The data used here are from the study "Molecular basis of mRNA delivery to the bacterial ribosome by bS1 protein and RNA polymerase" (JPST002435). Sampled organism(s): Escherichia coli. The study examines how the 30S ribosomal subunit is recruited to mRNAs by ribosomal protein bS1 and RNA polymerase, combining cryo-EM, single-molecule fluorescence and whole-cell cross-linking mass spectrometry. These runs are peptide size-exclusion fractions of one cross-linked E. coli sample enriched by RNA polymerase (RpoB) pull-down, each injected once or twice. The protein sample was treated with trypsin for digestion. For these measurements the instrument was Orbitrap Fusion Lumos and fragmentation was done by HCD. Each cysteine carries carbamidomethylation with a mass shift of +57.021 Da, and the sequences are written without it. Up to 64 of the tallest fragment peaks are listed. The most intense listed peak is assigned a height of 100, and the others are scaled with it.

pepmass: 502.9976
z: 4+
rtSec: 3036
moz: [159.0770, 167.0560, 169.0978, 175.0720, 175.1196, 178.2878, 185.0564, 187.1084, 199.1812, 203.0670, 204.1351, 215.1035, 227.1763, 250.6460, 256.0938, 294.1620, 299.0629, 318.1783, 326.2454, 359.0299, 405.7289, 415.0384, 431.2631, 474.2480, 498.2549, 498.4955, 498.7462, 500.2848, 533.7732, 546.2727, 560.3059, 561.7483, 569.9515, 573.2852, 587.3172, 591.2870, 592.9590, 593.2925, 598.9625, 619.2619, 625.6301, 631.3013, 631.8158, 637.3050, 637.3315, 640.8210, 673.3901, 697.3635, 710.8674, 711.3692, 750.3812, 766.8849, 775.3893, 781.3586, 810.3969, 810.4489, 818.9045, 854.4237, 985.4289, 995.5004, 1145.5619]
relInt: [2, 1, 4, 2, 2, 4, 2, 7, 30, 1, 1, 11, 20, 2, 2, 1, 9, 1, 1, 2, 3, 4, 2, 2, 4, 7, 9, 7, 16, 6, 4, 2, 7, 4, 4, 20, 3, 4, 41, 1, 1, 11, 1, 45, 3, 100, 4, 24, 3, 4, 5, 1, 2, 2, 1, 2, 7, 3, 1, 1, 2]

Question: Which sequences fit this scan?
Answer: VDSASEFKGYDHLELNGK (confidence 99%)

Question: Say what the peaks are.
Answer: 204.1351 -> y2 +GK, 318.1783 -> y3 +N, 431.2631 -> y4 +L, 560.3059 -> y5 +E, 673.3901 -> y6 +L, 810.4489 -> y7 +H, 405.7289 -> y7^2, 1145.5619 -> y10 +GYD, 573.2852 -> y10^2, 637.3315 -> y11^2 +K, 710.8674 -> y12^2 +F, 474.2480 -> y12^3, 775.3893 -> y13^2 +E, 818.9045 -> y14^2 +S, 546.2727 -> y14^3, 854.4237 -> y15^2 +A, 569.9515 -> y15^3, 598.9625 -> y16^3 +S, 637.3050 -> y17^3 +D, 215.1035 -> b2 +VD, 810.3969 -> y14-17^2, 187.1084 -> a2, 498.4955 -> p-18^4, 498.7462 -> p-17^4, 711.3692 -> y12^2 isotope

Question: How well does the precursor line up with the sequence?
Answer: The expected m/z is 502.9957, making the error +3.7 ppm.

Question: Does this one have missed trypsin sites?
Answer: 1, after K8.

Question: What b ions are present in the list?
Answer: b2.

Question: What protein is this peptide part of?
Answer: Alanine--tRNA ligase (alaS, Q8X3W8), residues 452 to 469.